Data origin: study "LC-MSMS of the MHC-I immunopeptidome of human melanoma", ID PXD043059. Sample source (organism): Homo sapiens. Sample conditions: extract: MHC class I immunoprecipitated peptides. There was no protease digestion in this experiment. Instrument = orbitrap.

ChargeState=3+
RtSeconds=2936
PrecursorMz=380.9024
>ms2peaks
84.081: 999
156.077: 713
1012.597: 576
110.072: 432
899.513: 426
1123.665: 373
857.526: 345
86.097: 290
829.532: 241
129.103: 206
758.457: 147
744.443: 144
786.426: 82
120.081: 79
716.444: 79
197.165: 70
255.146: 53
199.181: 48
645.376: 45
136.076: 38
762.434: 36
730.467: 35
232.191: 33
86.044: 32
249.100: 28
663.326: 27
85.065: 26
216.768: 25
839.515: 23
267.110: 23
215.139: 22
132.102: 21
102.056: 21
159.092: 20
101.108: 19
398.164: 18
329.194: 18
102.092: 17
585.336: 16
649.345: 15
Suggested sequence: KLLERVFVH (confidence 99%)
Chemical formula: C54H89N15O12
Precursor error: +3.4 ppm
Matched intensity: 63%
Bonds covered: 6 of 8
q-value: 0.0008
Neutral mass: 1139.685 Da
Peak labels:
y_1: 156.077
y_2: 255.146
y_5^2+: 329.194
y_6: 786.426
y_7: 899.513
y_8: 1012.597
a_1: 101.108
immonium K-17: 84.081
immonium L/I: 86.097
immonium E: 102.056
immonium H: 110.072
immonium F: 120.081